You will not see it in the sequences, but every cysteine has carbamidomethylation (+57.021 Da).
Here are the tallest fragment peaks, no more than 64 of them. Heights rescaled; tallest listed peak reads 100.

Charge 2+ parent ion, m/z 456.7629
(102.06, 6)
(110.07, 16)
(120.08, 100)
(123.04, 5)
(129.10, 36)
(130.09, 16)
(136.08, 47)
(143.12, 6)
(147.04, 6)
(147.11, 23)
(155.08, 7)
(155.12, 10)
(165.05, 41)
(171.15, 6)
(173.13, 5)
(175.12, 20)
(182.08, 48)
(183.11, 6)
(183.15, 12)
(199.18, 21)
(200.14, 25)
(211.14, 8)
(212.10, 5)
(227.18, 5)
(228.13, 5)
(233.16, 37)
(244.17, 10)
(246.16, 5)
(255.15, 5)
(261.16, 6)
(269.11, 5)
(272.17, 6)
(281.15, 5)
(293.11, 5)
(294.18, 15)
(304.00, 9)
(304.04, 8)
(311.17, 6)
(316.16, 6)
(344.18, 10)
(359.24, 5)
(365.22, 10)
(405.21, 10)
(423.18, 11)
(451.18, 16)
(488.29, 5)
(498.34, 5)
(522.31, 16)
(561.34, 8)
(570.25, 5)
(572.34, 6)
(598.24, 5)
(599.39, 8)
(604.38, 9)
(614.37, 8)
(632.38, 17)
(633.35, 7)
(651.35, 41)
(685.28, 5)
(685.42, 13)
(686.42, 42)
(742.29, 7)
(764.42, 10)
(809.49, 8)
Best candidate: KVFSVAVY, possible, 55%
Ion assignments:
immonium F	120.08
immonium Y	136.08
y1	182.08
b2-NH3	211.14
b5-H2O^2	272.17
y2	281.15
internal-FSVA	405.21
b5	561.34
a6	604.38
b6-H2O	614.37
b6	632.38

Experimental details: The sample originates from Helicobacter cinaedi CCUG 18818 = ATCC BAA-847. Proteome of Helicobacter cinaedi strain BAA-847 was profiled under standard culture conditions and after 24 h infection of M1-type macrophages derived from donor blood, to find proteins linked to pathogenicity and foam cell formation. Sample details: strain: ATCC BAA-847. The digestion used trypsin. Acquired on Q Exactive HF.